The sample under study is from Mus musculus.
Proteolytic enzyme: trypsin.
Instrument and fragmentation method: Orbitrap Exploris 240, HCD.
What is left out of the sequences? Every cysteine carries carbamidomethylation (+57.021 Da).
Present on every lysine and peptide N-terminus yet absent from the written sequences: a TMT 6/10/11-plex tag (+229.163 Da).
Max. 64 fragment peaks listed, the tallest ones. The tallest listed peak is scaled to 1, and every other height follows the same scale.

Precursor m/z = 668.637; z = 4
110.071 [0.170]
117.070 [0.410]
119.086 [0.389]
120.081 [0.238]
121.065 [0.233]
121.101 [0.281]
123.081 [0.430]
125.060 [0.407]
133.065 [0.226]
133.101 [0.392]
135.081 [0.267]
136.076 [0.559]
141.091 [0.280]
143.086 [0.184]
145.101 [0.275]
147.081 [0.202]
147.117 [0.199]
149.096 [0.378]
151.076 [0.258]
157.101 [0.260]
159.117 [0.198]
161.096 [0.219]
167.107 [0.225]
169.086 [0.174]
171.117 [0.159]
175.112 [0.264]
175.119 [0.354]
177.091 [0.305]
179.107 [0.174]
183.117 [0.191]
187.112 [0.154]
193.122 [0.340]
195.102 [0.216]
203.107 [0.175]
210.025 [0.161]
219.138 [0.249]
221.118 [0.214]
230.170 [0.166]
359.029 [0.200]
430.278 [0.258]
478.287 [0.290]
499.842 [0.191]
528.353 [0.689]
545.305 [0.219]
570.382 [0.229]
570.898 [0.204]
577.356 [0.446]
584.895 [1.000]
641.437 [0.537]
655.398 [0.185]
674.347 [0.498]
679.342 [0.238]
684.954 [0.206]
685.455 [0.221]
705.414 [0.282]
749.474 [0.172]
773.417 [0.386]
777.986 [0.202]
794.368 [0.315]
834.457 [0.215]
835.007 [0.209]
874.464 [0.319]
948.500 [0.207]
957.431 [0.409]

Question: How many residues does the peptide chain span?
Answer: It contains 22 residues.

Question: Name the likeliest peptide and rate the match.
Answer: AIAKGVGIISEGNETVEDIAAR
Estimated confidence: almost certain

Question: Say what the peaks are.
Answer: 175.119 [y1]; 430.278 [y4]; 545.305 [y5]; 674.347 [y6]; 773.417 [y7]; 874.464 [y8]; 499.842 [b6^2]; 528.353 [b7^2]; 584.895 [b8^2]; 641.437 [b9^2]; 684.954 [b10^2]; 749.474 [b11^2]; 777.986 [b12^2]; 835.007 [b13^2]; 230.170 [tag ion]; 685.455 [b10^2 iso1]

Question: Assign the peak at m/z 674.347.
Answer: Identity of m/z 674.347: y6 - the last 6 residues (EDIAAR), charge 1+.

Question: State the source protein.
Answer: Sodium/potassium-transporting ATPase subunit alpha-1 (Atp1a1, Q8VDN2), residues 626 to 647 (other genes whose proteins hold it: 2).